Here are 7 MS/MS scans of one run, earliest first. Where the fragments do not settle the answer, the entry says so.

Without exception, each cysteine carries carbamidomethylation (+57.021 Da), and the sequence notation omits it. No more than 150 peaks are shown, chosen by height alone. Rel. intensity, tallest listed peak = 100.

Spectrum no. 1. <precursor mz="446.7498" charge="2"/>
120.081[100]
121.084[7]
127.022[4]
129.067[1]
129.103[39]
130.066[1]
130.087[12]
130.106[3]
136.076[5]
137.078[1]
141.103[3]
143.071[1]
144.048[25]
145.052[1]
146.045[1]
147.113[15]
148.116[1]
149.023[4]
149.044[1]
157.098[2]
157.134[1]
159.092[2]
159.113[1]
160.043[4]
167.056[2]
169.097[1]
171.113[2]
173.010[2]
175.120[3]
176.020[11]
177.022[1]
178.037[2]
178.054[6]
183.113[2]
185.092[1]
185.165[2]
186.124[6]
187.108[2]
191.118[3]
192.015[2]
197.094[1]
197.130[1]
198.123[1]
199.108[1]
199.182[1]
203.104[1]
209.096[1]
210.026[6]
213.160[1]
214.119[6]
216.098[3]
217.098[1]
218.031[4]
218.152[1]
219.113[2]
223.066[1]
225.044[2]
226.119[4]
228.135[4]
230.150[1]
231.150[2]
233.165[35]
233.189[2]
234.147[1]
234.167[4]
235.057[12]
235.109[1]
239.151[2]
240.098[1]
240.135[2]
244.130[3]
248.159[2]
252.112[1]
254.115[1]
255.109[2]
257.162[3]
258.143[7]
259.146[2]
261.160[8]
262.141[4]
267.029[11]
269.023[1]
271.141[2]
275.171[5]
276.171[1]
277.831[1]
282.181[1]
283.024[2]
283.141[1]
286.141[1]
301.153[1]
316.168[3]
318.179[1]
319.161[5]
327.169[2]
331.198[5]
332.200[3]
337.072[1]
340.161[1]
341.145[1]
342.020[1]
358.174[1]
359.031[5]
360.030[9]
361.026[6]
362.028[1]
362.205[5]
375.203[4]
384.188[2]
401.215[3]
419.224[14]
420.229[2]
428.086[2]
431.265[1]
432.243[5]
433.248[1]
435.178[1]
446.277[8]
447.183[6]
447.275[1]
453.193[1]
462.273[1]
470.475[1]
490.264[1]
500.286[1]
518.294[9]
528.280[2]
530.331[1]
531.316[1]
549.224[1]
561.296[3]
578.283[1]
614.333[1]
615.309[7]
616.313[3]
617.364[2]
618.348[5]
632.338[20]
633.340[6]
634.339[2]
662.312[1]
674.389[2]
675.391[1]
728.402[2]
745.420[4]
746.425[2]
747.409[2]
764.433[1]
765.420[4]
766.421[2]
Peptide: FALASQQK, 75%
Observed mass: 891.485 Da
Peak assignments: 120.08 is F immonium; 121.08 is F immonium isotope; 129.10 is y1-H2O; 130.09 is y1-NH3; 130.11 is y1-H2O isotope; 147.11 is y1; 148.12 is y1 isotope; 191.12 is a2; 219.11 is b2; 257.16 is y2-H2O; 258.14 is y2-NH3; 259.15 is y2-NH3 isotope; 275.17 is y2; 462.27 is a5; 490.26 is b5; 561.30 is y5; 674.39 is y6; 675.39 is y6 isotope; 728.40 is y7-NH3; 745.42 is y7; 746.43 is y7 isotope

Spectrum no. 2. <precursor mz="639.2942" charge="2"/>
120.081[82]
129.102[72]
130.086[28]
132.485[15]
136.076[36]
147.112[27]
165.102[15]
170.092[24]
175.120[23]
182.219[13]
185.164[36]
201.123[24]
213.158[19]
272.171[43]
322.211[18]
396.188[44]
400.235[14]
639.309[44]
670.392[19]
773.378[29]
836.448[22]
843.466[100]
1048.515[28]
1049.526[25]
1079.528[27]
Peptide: no confident match
Observed mass: 1276.574 Da

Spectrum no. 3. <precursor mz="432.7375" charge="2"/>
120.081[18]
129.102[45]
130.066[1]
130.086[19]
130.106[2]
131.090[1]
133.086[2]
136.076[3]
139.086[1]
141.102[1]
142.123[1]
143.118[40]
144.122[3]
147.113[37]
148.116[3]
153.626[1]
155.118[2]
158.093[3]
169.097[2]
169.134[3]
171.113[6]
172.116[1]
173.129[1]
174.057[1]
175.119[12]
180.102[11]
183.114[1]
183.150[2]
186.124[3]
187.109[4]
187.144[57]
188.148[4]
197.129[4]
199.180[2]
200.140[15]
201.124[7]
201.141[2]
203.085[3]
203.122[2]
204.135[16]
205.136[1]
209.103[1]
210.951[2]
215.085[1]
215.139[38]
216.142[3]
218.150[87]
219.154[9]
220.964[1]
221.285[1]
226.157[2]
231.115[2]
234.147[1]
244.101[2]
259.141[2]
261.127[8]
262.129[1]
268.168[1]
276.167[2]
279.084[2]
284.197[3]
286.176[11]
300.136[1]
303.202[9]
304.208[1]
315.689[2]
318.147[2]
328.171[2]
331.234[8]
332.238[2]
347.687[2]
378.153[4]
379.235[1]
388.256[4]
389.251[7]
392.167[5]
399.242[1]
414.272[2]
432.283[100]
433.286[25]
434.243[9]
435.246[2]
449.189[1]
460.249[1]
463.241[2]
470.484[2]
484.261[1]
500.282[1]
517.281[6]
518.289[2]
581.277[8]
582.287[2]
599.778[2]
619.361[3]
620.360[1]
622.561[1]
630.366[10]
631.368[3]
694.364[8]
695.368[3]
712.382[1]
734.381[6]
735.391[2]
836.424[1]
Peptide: GLLM(ox)MVGK, 30%; or GLLMM(ox)VGK, 25%
Too few site-determining ions to place the modification firmly.
Observed mass: 863.460 Da
Peak assignments (first sequence): 129.10 is y1-H2O; 130.09 is y1-NH3; 130.11 is y1-H2O isotope; 131.09 is y1-NH3 isotope; 143.12 is a2; 144.12 is a2 isotope; 147.11 is y1; 148.12 is y1 isotope; 171.11 is b2; 172.12 is b2 isotope; 186.12 is y2-H2O; 187.11 is y2-NH3; 204.14 is y2; 205.14 is y2 isotope; 284.20 is b3; 286.18 is y3-NH3; 303.20 is y3; 304.21 is y3 isotope; 315.69 is y6-CH4SO++; 347.69 is y6++; 378.15 is int M(ox)MV; 392.17 is int LM(ox)M; 517.28 is y5-CH4SO; 518.29 is y5-CH4SO isotope; 581.28 is y5; 630.37 is y6-CH4SO; 631.37 is y6-CH4SO isotope; 694.36 is y6; 695.37 is y6 isotope

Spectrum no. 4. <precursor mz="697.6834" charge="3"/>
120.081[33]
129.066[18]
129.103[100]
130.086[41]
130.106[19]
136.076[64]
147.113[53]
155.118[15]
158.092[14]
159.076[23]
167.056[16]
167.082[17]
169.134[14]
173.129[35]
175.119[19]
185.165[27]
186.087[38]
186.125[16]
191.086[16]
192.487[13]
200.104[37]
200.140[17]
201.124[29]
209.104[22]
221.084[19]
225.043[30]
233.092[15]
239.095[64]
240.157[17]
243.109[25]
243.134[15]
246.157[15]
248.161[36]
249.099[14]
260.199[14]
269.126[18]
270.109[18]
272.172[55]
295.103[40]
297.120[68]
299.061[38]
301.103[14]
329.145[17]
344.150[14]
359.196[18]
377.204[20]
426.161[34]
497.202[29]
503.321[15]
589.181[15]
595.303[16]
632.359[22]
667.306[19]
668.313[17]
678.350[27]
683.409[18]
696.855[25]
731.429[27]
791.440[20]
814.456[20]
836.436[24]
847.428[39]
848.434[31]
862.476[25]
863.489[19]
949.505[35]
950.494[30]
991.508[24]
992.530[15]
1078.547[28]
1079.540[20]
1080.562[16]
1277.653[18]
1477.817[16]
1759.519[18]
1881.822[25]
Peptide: ASNNQVSIAQESMVEDLKK, 99%
Chemical formula: C86H147N25O33S | Matched intensity: 24% | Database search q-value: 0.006 | Observed mass: 2090.028 Da | Residues the ladder does not order: A1-S2, N3-I8, A9-Q10, D16-K18
Peak assignments: 129.10 is y1-H2O; 130.09 is y1-NH3; 130.11 is y1-H2O isotope; 147.11 is y1; 159.08 is b2; 497.20 is b5-H2O; 503.32 is y4; 595.30 is y10-NH3++; 632.36 is y5; 731.43 is y6; 862.48 is y7; 949.51 is y8; 1078.55 is y9; 1079.54 is y9 isotope; 1277.65 is y11

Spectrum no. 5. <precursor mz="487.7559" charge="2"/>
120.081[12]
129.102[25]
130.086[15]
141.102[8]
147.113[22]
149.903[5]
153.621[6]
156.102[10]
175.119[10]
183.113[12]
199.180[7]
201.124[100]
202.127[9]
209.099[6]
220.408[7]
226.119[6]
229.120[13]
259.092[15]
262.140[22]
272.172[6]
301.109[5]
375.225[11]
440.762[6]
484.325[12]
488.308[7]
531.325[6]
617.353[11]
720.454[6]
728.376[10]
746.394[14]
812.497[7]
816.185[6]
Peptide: DLEELLDK, 90%
Chemical formula: C42H71N9O17 | Matched intensity: 62% | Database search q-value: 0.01 | Observed mass: 973.497 Da | Residues the ladder does not order: D1-L2, E4-L5
Peak assignments: 129.10 is y1-H2O; 130.09 is y1-NH3; 147.11 is y1; 201.12 is a2; 202.13 is a2 isotope; 229.12 is b2; 259.09 is int EE; 262.14 is y2; 375.23 is y3; 617.35 is y5; 746.39 is y6

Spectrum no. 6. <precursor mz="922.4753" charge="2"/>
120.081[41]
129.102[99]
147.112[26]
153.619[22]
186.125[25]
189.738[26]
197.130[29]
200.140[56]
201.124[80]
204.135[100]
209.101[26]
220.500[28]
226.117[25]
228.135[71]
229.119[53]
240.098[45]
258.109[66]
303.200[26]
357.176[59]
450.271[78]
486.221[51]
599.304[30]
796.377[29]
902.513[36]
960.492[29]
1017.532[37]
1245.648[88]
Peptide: no reliable match
Observed mass: 1842.936 Da

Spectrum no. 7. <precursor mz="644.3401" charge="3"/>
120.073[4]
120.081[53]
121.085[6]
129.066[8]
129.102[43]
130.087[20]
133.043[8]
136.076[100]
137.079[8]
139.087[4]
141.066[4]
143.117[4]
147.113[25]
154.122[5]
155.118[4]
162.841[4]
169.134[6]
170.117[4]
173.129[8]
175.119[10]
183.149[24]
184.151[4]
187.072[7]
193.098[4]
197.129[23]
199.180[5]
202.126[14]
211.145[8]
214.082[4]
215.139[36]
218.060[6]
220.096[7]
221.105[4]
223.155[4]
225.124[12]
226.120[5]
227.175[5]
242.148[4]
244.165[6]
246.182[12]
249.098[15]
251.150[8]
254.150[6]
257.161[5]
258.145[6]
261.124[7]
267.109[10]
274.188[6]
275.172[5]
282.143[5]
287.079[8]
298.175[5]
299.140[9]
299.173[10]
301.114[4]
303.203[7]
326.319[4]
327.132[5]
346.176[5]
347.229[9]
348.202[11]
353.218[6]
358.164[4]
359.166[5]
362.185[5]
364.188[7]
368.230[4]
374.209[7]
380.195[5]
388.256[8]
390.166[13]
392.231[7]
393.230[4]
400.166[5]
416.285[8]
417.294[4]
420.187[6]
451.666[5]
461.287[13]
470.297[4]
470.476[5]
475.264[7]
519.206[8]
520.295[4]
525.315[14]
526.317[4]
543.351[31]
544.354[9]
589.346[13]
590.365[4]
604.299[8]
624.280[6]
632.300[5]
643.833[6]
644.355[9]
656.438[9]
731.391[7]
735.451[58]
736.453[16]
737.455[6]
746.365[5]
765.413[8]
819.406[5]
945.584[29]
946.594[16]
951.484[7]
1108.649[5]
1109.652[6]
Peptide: EIGCSIYYPIPLHLQK, 90%
Chemical formula: C90H139N21O24S | Matched intensity: 45% | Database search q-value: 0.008 | Observed mass: 1929.998 Da | Residues the ladder does not order: E1-Y7, P9-I10, P11-L12
Peak assignments: 129.10 is y1-H2O; 130.09 is y1-NH3; 133.04 is C(cam) immonium; 136.08 is Y immonium; 137.08 is Y immonium isotope; 147.11 is y1; 215.14 is a2; 225.12 is b2-H2O; 257.16 is y2-H2O; 258.15 is y2-NH3; 275.17 is y2; 282.14 is b3-H2O; 346.18 is int SIY-H2O; 348.20 is int PLH; 364.19 is int SIY; 368.23 is y6++; 374.21 is int YPI; 388.26 is y3; 461.29 is int IPLH; 525.32 is y4; 526.32 is y4 isotope; 589.35 is int PLHLQ; 735.45 is y6; 736.45 is y6 isotope; 737.46 is y6 2nd isotope; 945.58 is y8; 946.59 is y8 isotope; 1108.65 is y9; 1109.65 is y9 isotope

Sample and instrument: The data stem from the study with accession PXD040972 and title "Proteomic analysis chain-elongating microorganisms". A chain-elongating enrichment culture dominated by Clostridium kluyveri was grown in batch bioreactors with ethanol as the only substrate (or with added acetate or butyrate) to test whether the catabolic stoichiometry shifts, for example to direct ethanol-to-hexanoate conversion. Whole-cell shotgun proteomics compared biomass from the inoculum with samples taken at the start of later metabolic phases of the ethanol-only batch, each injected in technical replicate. Conditions of this sample: organism: Clostridium kluyveri-dominated enrichment culture; material: cell pellet; medium: mineral medium. Cleavage enzyme: trypsin. The fragmentation method was HCD, and the measurements were made on Q Exactive.